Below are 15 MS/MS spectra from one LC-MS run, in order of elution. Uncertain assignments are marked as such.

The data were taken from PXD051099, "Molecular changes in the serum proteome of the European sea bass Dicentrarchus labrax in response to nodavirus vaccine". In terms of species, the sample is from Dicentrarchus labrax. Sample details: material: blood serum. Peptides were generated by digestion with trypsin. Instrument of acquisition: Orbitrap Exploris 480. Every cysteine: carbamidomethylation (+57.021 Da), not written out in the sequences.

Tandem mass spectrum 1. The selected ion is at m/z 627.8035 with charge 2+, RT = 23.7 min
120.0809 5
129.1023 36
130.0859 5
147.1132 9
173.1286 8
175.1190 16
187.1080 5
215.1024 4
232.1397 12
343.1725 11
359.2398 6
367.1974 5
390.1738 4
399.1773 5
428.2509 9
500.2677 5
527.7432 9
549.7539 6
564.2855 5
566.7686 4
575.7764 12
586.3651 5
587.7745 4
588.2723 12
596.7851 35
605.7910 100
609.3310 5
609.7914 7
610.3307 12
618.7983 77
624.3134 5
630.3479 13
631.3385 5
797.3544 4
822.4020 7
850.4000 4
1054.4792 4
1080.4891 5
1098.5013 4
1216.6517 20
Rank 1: TVKEELGVEGR with a calcium ion in place of two protons (+37.947 Da) (unlocalised)
Probability: 0.90
Also possible: none
Ion assignments:
precursor-18^2 618.7983
y1 175.1190
y6 630.3479
y2 232.1397
y3-18 343.1725
y9^2 527.7432
a2 173.1286
y7^2 399.1773
b10 1080.4891
y7 797.3544
y7-18^2 390.1738
y9 1054.4792

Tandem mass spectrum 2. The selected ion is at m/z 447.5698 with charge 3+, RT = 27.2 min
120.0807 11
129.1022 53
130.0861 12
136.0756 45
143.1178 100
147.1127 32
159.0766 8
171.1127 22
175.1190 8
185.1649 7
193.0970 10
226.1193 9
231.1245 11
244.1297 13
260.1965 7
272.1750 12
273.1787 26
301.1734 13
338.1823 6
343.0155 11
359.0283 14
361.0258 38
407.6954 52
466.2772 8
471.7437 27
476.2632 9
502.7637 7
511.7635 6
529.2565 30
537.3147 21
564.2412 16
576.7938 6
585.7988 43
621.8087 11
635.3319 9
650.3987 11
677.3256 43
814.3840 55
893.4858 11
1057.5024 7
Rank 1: AVIDKHID[Dehydrated]EYR
Probability: 0.55
Also possible: AVIDKHIDE[Dehydrated]YR (prob. 0.35)
Same sequence; the site is what is uncertain.
From protein: Apolipoprotein A-I (LOC127362115, A0A8P4GDQ8)
Species: Dicentrarchus labrax
Ion assignments under the best match:
a2 143.1178
y6 814.3840
y6^2 407.6954
imm Y 136.0756
y5 677.3256
y9^2 585.7988
y8^2 529.2565
y7^2 471.7437
b2 171.1127
y4 564.2412
internal DK 244.1297
internal KHID[Dehydrated] 476.2632
y10^2 635.3319
y1 175.1190
y8 1057.5024
y9-18^2 576.7938
y2 338.1823

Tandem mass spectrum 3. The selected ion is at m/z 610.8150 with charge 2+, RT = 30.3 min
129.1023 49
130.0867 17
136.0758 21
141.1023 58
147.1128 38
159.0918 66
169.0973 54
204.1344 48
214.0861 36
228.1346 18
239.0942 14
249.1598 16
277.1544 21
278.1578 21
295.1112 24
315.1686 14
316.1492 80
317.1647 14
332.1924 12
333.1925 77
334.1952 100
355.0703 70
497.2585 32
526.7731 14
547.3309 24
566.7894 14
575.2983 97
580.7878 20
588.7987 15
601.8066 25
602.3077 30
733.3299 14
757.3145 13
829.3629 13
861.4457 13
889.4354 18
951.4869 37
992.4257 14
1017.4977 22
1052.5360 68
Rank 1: APTGENLALQGK + a sodium ion in place of a proton (+21.982 Da) (site open)
Probability: 0.90
Also possible: none
Ion assignments:
y11^2 575.2983
y10 1052.5360
a2 141.1023
b2 169.0973
y1-18 129.1023
y2 204.1344
y1 147.1128
y9 951.4869
precursor-17^2 602.3077
precursor-18^2 601.8066
b10 1017.4977
b9 889.4354
internal NL 228.1346
y1-17 130.0867
y10^2 526.7731
y3-17 315.1686
y11-17^2 566.7894
a9 861.4457
y3 332.1924

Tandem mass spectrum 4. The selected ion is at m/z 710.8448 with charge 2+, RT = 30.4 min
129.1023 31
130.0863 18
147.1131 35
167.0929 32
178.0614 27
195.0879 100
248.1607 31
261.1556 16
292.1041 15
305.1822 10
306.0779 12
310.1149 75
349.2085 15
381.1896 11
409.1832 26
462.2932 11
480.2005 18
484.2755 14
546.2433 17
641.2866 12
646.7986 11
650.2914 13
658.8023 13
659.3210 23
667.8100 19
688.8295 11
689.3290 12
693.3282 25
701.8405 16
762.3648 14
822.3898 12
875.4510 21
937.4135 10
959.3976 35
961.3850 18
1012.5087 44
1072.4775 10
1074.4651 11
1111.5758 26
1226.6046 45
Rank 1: GHDVHLYDITTK + a sodium ion in place of a proton (+21.982 Da) (site open)
Probability: 0.90
Also possible: none
Ion assignments:
b2 195.0879
b3 310.1149
y10 1226.6046
y8 1012.5087
y1 147.1131
b8 959.3976
a2 167.0929
y1-18 129.1023
y2 248.1607
y9 1111.5758
b4 409.1832
b6 659.3210
y7 875.4510
b8^2 480.2005
y1-17 130.0863
b5 546.2433
precursor-18^2 701.8405
y3 349.2085
b3-18 292.1041
y6 762.3648
b7 822.3898
y4 462.2932
a4 381.1896
b9 1072.4775

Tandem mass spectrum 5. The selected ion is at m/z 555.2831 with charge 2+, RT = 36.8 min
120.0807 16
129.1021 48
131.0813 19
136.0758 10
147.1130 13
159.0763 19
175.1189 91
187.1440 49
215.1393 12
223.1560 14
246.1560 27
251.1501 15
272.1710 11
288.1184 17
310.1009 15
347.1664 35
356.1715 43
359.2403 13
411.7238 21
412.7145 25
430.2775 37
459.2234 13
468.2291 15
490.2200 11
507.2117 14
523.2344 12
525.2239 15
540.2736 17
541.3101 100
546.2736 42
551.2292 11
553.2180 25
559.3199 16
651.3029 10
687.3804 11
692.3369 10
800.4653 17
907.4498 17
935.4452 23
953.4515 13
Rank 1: SAEIGAEALAR with a sodium ion in place of a proton (+21.982 Da) (unlocalised)
Probability: 0.90
Also possible: none
From protein: Globin domain-containing protein (LOC127357144, A0A8P4KR17)
Species: Dicentrarchus labrax
Ion assignments:
y5-18 541.3101
y1 175.1189
precursor-18^2 546.2736
y4 430.2775
y2 246.1560
b10 935.4452
b2 159.0763
a2 131.0813
y8 800.4653
a10 907.4498
y5 559.3199
b3 310.1009
y3 359.2403
y7 687.3804

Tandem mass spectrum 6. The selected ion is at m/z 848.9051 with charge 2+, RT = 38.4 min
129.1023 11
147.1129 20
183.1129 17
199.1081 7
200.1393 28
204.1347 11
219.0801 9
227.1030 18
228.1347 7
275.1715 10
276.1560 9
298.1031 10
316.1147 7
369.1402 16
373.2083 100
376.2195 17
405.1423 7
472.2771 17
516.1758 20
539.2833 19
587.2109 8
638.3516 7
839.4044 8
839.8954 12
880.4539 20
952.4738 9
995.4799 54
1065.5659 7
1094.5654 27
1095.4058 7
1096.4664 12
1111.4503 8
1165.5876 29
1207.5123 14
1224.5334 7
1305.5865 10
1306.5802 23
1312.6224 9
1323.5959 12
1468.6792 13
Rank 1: QVDCQLN[Deamidated]DHIVPEK as its M+1 isotope
Probability: 0.65
Also possible: none
Ion assignments:
y3 373.2083
a2 200.1393
b11-17 1306.5802
y1 147.1129
internal PE 227.1030
y4 472.2771
b10-17 1207.5123
y12 1468.6792
precursor-17^2 839.8954
b11 1323.5959
y1-18 129.1023
b11-18 1305.5865
y8 952.4738
y2 276.1560
b9 1111.4503
precursor-18^2 839.4044
b2 228.1347
b10 1224.5334
y9 1065.5659
internal PE-28 199.1081

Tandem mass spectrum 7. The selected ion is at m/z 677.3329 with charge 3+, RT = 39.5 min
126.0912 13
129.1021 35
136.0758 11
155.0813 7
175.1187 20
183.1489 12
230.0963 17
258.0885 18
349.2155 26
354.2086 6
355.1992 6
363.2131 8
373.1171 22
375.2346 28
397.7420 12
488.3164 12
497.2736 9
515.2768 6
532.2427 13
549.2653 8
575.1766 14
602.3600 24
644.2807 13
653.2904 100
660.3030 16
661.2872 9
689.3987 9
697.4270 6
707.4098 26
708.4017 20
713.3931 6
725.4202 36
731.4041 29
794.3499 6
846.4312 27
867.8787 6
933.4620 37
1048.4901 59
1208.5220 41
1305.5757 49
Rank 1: [Acetyl]-KKDTPLPCDSDENISIR
Probability: 0.55
Also possible: KK[Acetyl]DTPLPCDSDENISIR (prob. 0.10)
Same sequence; the site is what is uncertain.
Ion assignments under the best match:
y11^2 653.2904
y9 1048.4901
y11 1305.5757
y10 1208.5220
y8 933.4620
b6 725.4202
y6 731.4041
y3 375.2346
y7 846.4312
b6-18 707.4098
y5 602.3600
internal PCD 373.1171
y1 175.1187
internal PC 258.0885
internal PC-28 230.0963
internal PCDSD 575.1766
y11-18^2 644.2807
y4 488.3164
b4-18 497.2736
b6^2 363.2131
b9^2 549.2653
b6-18^2 354.2086
y6-18 713.3931
b4 515.2768
a6 697.4270

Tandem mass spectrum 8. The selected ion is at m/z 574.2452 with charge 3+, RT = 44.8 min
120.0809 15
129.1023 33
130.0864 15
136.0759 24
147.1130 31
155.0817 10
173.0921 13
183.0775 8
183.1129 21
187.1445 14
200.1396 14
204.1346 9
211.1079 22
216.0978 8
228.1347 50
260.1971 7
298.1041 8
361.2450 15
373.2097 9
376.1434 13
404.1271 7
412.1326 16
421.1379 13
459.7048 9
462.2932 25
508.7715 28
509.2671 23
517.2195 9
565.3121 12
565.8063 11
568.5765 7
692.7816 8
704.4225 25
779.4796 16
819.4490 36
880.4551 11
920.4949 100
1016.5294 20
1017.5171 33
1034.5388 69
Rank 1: EADAMAVDGGQVYTAGK with a potassium ion in place of a proton (+37.956 Da); the site is not settled
Probability: 0.40
Also possible: none
Ion assignments:
y1-18 129.1023
y1 147.1130
imm Y 136.0759
y1-17 130.0864
a2 173.0921
y9 880.4551
y10^2 517.2195
y2 204.1346
b2-18 183.0775
b3-18 298.1041
precursor-17^3 568.5765

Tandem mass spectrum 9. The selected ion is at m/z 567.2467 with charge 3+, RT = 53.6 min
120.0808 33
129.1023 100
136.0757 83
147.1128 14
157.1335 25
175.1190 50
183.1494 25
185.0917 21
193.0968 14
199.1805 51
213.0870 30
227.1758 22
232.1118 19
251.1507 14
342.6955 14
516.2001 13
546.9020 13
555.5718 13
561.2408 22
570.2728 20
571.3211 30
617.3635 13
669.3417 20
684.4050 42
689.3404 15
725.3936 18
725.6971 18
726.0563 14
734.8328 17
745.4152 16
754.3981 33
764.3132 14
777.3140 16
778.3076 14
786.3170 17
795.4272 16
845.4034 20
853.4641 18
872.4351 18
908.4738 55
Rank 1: KFEDGLSTDVYTMR with a calcium ion in place of two protons (+37.947 Da) (unlocalised)
Probability: 0.40
Also possible: none
Ion assignments:
imm Y 136.0757
y1 175.1190
imm F 120.0808
precursor-18^3 561.2408
y4 570.2728
y5 669.3417
y13^2 786.3170
y13-18^2 777.3140
b9^2 516.2001

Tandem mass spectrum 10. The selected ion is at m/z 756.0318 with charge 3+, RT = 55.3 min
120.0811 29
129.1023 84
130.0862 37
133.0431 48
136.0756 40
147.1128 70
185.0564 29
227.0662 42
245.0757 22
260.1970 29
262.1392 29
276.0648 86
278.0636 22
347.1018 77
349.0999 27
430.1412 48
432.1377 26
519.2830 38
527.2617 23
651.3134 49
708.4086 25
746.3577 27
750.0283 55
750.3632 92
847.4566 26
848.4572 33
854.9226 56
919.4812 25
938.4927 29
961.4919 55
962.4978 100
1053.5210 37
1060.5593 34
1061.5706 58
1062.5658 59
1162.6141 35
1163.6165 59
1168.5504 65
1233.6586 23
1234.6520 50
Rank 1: [Acetyl]-DSANKALDQLDDTEYRELK
Probability: 0.40
Also possible: none
Ion assignments:
precursor-17^3 750.3632
y1-18 129.1023
y1 147.1128
y9 1168.5504
y14^2 854.9226
precursor-18^3 750.0283
b2-18 227.0662
imm Y 136.0756
y1-17 130.0862
y8 1053.5210
y2 260.1970
y7 938.4927
y5 708.4086
y8^2 527.2617
b2 245.0757

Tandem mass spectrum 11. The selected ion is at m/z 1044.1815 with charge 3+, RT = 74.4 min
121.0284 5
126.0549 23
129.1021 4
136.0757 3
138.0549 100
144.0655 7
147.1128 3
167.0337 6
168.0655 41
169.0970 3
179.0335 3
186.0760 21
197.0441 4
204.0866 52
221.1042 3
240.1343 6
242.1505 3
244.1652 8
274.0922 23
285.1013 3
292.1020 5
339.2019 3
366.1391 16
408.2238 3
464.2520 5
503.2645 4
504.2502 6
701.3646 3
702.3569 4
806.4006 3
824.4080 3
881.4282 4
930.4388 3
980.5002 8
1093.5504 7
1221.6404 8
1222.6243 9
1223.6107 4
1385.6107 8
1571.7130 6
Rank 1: IHQQMSVGVLQPAAVSVYEYN[Deamidated]NPTPCVK
Probability: 0.50
Also possible: IHQQMSVGVLQPAAVSVYEYNN[Deamidated]PTPCVK (prob. 0.35)
Same sequence; the site is what is uncertain.
From protein: Complement C3 (LOC127354389, A0A8C4HN87)
Species: Dicentrarchus labrax
Ion assignments under the best match:
y11 1385.6107
b11 1221.6404
b9 980.5002
y13 1571.7130
y4 503.2645
b8 881.4282
y1-18 129.1021
y1 147.1128
b7-18 806.4006
y6 701.3646
b7 824.4080
y8 930.4388
imm Y 136.0757

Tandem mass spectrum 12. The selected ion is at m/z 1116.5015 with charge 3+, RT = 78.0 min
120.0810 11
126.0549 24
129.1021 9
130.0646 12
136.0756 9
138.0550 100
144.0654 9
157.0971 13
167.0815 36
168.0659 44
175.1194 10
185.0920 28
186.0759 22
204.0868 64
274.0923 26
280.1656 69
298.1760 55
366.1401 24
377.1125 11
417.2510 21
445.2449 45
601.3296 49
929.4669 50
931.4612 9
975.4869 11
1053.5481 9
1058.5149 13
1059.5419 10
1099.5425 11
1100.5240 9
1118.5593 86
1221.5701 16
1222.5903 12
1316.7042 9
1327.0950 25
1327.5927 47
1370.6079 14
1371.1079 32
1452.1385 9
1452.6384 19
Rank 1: [Delta:H(2)C(2)]-ASLFYSPTNDADTSVECEIYEPEAAEREK
Probability: 0.40
Also possible: none
Ion assignments:
b3-18 280.1656
b3 298.1760
y8 929.4669
y23^2 13C 1327.5927
b4 445.2449
b2-18 167.0815
y24^2 13C 1371.1079
b2 185.0920
y23^2 1327.0950
a4 417.2510
y25^2 13C 1452.6384
y10 1221.5701
y24^2 1370.6079
a2 157.0971
y9 1058.5149
imm F 120.0810
imm Y 136.0756
y25^2 1452.1385
y1-18 129.1021

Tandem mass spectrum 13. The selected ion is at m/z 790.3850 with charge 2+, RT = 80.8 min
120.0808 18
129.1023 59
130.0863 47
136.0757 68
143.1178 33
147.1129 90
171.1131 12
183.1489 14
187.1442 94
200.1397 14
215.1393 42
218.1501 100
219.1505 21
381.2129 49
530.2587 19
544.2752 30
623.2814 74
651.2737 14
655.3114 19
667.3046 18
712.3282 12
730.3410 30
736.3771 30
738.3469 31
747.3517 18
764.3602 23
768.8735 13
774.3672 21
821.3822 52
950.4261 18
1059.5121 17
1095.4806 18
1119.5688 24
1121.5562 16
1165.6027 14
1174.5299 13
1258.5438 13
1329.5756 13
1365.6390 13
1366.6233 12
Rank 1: TLMDPIITEYYAK + a sodium ion in place of a proton (+21.982 Da) (site open)
Probability: 0.90
Also possible: none
From protein: Apolipoprotein A-I (LOC127362115, A0A8P4GDQ8)
Species: Dicentrarchus labrax
Ion assignments:
y2 218.1501
a2 187.1442
y1 147.1129
imm Y 136.0757
y1-18 129.1023
y3 381.2129
y1-17 130.0863
b2 215.1393
y4 544.2752
y6 774.3672
y5-18 655.3114
y2-18 200.1397
y11 1365.6390

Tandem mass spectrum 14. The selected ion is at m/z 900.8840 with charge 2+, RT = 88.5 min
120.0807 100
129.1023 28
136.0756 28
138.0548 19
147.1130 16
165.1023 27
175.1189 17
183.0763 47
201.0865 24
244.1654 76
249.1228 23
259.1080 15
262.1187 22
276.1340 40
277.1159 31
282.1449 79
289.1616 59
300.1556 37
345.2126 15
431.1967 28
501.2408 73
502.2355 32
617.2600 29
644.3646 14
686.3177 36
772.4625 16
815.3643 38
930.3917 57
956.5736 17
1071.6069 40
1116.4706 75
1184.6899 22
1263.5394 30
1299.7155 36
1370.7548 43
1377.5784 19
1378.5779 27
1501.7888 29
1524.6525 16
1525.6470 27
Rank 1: FQFN[Deamidated]FWDEGQPDNR
Probability: 0.90
Also possible: FQ[Deamidated]FNFWDEGQPDNR (prob. 0.05)
Same sequence; the site is what is uncertain.
Ion assignments under the best match:
imm F 120.0807
y9 1116.4706
y4 501.2408
y2 289.1616
y8 930.3917
b2 276.1340
y7 815.3643
y6 686.3177
y10 1263.5394
y11 1378.5779
y12 1525.6470
y1 175.1189
b2-17 259.1080

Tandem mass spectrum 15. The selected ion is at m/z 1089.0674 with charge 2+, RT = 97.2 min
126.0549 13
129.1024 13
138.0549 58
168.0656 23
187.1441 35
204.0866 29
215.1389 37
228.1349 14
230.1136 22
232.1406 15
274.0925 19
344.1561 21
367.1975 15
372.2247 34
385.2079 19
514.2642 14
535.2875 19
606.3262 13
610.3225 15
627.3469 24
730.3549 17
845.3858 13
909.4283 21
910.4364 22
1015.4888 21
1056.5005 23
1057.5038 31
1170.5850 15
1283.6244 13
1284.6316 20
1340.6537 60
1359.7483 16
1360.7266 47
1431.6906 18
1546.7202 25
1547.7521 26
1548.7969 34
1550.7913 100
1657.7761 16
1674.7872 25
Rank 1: AVTQNLPLPLDGIDAALCN[Ammonia-loss]AK
Probability: 0.35
Also possible: none
Ion assignments:
y15 1550.7913
y13 1340.6537
b6 627.3469
internal TQN 344.1561
y10 1015.4888
y7 730.3549
b6-17 610.3225
b5 514.2642
y8 845.3858
y1-18 129.1024